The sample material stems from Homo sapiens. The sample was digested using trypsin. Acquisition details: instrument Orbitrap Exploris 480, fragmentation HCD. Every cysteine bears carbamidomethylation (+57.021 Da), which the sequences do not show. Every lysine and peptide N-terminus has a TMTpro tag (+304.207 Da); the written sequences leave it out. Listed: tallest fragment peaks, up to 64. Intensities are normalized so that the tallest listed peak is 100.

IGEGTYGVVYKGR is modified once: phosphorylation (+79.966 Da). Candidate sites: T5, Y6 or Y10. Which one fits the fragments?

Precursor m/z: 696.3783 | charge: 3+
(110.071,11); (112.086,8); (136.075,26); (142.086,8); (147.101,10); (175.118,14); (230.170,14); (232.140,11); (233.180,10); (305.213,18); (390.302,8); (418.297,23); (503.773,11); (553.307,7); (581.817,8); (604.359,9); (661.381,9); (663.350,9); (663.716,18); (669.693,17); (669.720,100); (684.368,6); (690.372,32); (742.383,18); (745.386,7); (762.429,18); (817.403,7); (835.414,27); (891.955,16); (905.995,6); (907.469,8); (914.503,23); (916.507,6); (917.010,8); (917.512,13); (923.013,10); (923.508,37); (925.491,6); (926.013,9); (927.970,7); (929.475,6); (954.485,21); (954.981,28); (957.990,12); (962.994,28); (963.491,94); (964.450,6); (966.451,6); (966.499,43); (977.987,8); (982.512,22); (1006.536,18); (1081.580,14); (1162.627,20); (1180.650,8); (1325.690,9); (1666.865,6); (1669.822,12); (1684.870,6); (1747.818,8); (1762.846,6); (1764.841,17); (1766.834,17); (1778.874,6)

The modification must be on Y10, not on Y6, to fit b7+ at 982.512, y5+ at 1006.536 and y7+ at 1162.627. The ions b5+ at 762.429, b7+ at 982.512 and y5+ at 1006.536 fit Y10 and not T5. The modification is located at Y10, i.e. IGEGTYGVVY[Phospho]KGR.

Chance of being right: 0.99
Fragment matches:
imm. R-NH3	112.09
imm. Y	136.08
y1+	175.12
y2+	232.14
cleaved tag	305.21
a1+	390.30
b1+	418.30
y5++	503.77
y6++	553.31
y7++	581.82
b3+	604.36
b4+	661.38
y8++	663.35
precursor-H3PO4+++	663.72
precursor-H2O+++	690.37
y10++	742.38
b5+	762.43
y12++	835.41
y4+	907.47
b6+	925.49
b7+	982.51
y5+	1006.54
b8+	1081.58
y7+	1162.63
b9+	1180.65
y8+	1325.69
y12+	1669.82